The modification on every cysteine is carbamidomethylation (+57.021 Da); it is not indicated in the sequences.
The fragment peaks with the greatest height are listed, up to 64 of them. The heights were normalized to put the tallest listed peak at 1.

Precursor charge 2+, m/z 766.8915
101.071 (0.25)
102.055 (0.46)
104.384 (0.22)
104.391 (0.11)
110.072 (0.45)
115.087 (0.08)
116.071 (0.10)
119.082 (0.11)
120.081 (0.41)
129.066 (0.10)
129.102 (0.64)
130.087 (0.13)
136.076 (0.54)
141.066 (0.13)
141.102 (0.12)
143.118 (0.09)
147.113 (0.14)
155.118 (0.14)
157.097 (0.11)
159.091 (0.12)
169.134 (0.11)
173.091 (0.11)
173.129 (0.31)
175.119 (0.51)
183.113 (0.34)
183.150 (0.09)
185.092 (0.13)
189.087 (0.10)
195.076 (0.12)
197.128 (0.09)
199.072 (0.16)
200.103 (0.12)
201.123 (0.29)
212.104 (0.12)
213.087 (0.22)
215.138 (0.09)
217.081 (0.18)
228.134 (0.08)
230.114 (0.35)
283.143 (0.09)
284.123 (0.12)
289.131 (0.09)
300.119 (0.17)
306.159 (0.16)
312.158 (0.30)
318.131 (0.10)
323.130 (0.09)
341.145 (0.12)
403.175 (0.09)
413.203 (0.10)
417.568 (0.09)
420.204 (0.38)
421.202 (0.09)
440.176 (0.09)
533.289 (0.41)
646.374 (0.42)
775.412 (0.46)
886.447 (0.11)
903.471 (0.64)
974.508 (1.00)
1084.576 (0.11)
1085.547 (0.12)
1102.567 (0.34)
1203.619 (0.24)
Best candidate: LSETQAQEILNMR - 99%
Modifications: none
Formula: C63H109N19O23S
Calculated monoisotopic mass: 1531.7664 Da
Mass error: +1.3 ppm
Intensity explained: 61%
Bonds covered: 11 of 12
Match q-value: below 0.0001
Taxon: Bordetella bronchiseptica
Measured neutral mass: 1531.768 Da
Fragment matches: 101.071 = immonium Q | 102.055 = immonium E | 173.129 = a2 | 175.119 = y1 | 183.113 = b2-18 | 189.087 = internal SE-28 | 199.072 = internal SE-18 | 200.103 = internal QA | 201.123 = b2 | 212.104 = internal TQ-18 | 217.081 = internal SE | 228.134 = internal LN | 230.114 = internal TQ | 289.131 = y2-17 | 300.119 = internal SET-18 | 306.159 = y2 | 312.158 = b3-18 | 318.131 = internal SET | 403.175 = y3-17 | 413.203 = b4-18 | 420.204 = y3 | 533.289 = y4 | 646.374 = y5 | 775.412 = y6 | 886.447 = y7-17 | 903.471 = y7 | 974.508 = y8 | 1085.547 = y9-17 | 1102.567 = y9 | 1203.619 = y10

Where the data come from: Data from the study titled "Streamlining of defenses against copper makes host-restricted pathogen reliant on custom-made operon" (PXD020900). Sample organism: Bordetella bronchiseptica. The study examines how Bordetella species cope with copper excess. Bacteria grown in Stainer-Scholte medium with or without 2 mM CuSO4 were analysed by shotgun proteomics of soluble and insoluble fractions to find copper-induced proteins. French press lysis; ultracentrifugation into soluble and insoluble fractions; short SDS-PAGE stacking, one gel slice per sample, in-gel trypsin digestion; nanoLC C18 500 mm, 170 min gradient; Q Exactive HCD top-15 DDA. The sample: material: cells; medium: Stainer-Scholte medium. Proteins were cut into peptides with trypsin. Analysis was carried out on Q Exactive.